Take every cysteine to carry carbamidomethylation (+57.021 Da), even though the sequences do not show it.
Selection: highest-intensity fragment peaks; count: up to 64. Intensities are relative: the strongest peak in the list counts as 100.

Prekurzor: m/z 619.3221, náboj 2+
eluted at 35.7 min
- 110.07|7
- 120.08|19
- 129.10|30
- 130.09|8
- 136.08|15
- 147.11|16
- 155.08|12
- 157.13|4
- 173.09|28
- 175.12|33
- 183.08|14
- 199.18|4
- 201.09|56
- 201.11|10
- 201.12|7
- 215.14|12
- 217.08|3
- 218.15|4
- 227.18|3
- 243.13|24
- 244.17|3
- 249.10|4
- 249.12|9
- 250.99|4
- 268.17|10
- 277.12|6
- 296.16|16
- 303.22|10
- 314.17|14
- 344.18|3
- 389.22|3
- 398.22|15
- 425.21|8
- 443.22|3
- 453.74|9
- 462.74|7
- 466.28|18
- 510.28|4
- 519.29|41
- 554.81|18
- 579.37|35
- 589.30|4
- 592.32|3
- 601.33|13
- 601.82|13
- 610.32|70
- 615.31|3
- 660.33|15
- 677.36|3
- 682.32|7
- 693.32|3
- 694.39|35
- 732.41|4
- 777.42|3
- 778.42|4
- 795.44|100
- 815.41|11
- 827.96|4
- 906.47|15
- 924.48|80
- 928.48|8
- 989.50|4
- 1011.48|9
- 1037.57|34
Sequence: EALETDLYKR 99%
Modifications: none
Formula: C54H88N14O19
Mass error: -4.3 ppm
Source protein: DNA repair protein XRCC4 (XRCC4, Q13426)
Location: 170-179
Peaks accounted for: 136.08 = imm(Y) | 173.09 = a2+ | 175.12 = y1+ | 183.08 = b2-H2O+ | 201.09 = b2+ | 215.14 = int LE-CO | 217.08 = int TD | 243.13 = int LE | 296.16 = b3-H2O+ | 303.22 = y2+ | 314.17 = b3+ | 344.18 = int LET | 389.22 = y6-H2O++ | 398.22 = y6++ | 425.21 = b4-H2O+ | 443.22 = b4+ | 453.74 = y7-H2O++ | 462.74 = y7++ | 466.28 = y3+ | 510.28 = y8-H2O++ | 519.29 = y8++ | 554.81 = y9++ | 579.37 = y4+ | 610.32 = parent-H2O++ | 677.36 = y5-NH3+ | 694.39 = y5+ | 777.42 = y6-H2O+ | 778.42 = y6-NH3+ | 795.44 = y6+ | 906.47 = y7-H2O+ | 924.48 = y7+ | 1037.57 = y8+

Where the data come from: Taxonomy: Homo sapiens. Digest: trypsin. The technique used to fragment the peptides was HCD.